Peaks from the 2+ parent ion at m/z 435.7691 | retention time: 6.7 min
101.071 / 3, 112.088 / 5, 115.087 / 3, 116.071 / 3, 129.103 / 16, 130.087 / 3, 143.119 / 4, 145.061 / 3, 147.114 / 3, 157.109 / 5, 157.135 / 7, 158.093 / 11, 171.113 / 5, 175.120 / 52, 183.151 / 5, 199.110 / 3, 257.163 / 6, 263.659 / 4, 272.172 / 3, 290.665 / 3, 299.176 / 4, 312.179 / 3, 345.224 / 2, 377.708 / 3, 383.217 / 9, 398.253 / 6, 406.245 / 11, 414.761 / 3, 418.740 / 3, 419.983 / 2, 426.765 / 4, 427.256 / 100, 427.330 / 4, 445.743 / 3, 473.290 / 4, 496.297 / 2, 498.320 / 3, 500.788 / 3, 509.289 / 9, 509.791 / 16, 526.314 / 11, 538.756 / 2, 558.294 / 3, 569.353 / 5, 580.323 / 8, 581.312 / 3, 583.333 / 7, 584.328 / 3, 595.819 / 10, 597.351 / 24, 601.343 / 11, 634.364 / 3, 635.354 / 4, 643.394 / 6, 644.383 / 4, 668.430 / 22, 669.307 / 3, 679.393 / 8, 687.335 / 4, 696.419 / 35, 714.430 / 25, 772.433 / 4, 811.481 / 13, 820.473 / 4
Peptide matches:
1) RLQQAVR	near certain, 98%
PTMs: none
Chemical formula: C36H67N15O10
Calculated mass: 869.5195 Da
Matched intensity: 64%
Backbone bonds with an ion: 6 of 6
Marked peaks:
- y1, 175.120
- y3, 345.224
- y4, 473.290
- y5, 601.343
- y6, 714.430
- b3, 398.253
- b4, 526.314
- b4++, 263.659
- b5, 597.351
- b5++, 299.176
- b6, 696.419
- y1-H2O, 157.109
- y1-NH3, 158.093
- y2-NH3, 257.163
- b4-NH3, 509.289
- b5-NH3, 580.323
- b5-NH3++, 290.665
- b6-NH3, 679.393
- a4, 498.320
- a5, 569.353
- parent-H2O++, 426.765
- parent-NH3++, 427.256
- internal AV-CO, 143.119
- internal AV, 171.113
- imm. Q, 101.071
- imm. R-NH3, 112.088

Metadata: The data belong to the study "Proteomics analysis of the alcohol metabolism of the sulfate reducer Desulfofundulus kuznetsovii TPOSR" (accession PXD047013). Sample source (organism): Desulfofundulus sp. TPOSR. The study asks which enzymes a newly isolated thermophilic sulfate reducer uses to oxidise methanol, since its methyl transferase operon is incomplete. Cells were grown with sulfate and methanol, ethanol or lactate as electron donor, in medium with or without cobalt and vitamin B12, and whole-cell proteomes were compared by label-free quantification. Recorded for this sample: strain: TPOSR (DSM 110707); genome: GCF_011393055.1; material: cells; treatment: methanol (20 mM) as electron donor; time: mid-exponential phase. Protease: trypsin. Acquired on Orbitrap Exploris 480 with HCD.